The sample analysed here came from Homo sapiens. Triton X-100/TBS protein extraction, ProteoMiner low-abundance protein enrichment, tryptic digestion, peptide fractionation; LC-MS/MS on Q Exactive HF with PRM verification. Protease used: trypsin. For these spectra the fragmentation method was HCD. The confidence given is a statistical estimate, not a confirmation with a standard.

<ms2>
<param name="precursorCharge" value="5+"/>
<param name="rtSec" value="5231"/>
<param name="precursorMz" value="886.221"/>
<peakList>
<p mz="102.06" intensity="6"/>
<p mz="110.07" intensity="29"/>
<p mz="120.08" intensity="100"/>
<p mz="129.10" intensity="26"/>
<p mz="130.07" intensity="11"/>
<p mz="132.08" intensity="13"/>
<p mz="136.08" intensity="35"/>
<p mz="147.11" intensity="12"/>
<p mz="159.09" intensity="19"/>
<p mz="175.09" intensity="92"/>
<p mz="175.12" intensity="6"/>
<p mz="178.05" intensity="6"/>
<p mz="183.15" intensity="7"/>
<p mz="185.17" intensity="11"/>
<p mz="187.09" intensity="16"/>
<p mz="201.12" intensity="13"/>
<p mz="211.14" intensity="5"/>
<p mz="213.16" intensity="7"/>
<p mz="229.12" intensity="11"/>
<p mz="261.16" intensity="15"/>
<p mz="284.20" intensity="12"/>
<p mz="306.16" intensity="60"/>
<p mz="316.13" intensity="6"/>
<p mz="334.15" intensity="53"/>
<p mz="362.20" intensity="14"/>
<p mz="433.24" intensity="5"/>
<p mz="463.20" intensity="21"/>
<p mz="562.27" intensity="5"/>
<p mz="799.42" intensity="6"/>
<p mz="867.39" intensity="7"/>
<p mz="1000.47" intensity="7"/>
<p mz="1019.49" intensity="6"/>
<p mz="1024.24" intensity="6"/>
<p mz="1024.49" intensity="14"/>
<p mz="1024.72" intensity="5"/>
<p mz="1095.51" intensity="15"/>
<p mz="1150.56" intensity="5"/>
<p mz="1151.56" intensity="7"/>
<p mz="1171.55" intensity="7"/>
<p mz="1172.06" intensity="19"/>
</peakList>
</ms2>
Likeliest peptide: FWEVISDEHGIDPTGTYHGDSDLQLERINVYYNEATGGK as its M+1 isotope
How sure: 0.55
Not ruled out: something unlisted, 0.45
Precursor neutral mass: 4426.069 Da (M+1 peak)
Interpreted peaks:
mz,ion
102.06,Imm-E
110.07,Imm-H
120.08,Imm-F
129.10,y1-H2O
136.08,Imm-Y
147.11,y1
159.09,Imm-W
185.17,internal VI-CO
201.12,internal IS
213.16,internal VI
229.12,internal EV
261.16,y3
306.16,a2
316.13,internal WE
334.15,b2
362.20,y4
433.24,y5
463.20,b3
562.27,b4
1171.55,y21++
1172.06,y21++ 13C